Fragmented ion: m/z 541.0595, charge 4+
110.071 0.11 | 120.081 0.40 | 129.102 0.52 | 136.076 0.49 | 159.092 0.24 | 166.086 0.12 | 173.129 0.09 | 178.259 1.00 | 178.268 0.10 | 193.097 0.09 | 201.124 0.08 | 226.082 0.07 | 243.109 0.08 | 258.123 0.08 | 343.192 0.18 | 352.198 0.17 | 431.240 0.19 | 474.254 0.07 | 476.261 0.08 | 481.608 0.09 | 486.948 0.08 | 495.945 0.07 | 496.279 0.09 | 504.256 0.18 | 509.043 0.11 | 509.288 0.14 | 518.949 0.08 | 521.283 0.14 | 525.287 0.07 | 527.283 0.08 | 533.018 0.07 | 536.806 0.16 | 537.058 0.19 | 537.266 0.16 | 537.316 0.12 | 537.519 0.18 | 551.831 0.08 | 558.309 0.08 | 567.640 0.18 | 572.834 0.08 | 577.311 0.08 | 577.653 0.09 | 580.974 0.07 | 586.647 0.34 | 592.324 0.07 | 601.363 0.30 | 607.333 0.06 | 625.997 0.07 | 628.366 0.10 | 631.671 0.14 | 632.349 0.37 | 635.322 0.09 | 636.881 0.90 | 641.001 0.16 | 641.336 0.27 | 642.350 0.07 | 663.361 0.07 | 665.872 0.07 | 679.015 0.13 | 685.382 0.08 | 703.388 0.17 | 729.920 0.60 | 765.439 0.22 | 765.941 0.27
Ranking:
* ERAFKAWAVARLSQRFPK | probable, 90%
Chemical formula: C100H157N31O23
Explained intensity: 48%
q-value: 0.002
Order not fixed by the main ion series: E1-F4, A10-S13, Q14-K18
Explained peaks: 120.081 [imm(F)] | 129.102 [y1-H2O] | 159.092 [imm(W)] | 343.192 [b6-H2O++] | 352.198 [b6++] | 476.261 [a4] | 486.948 [y12+++] | 496.279 [b13+++] | 504.256 [b4] | 521.283 [b9-H2O++] | 536.806 [parent-NH3++++] | 537.058 [parent-NH3++++ isotope] | 551.831 [y9++] | 601.363 [y10++] | 628.366 [y11-NH3++] | 632.349 [b5] | 636.881 [y11++] | 685.382 [b6-H2O] | 703.388 [b6] | 729.920 [y12++] | 765.439 [y13++] | 765.941 [y13++ isotope]

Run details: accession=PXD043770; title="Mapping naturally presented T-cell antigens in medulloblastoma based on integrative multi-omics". The sample comes from Homo sapiens. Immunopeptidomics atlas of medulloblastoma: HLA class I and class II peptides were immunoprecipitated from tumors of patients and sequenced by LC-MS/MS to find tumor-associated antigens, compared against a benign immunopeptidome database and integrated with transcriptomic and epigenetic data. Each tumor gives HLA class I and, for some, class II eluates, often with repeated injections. Conditions of this sample: material: brain tumor tissue; clinical group: medulloblastoma; extract: HLA class II immunoprecipitation (Tü39 and L243). Peptides analyzed as is, no protease digest. For these measurements the instrument was Orbitrap Fusion Lumos and fragmentation was done by HCD.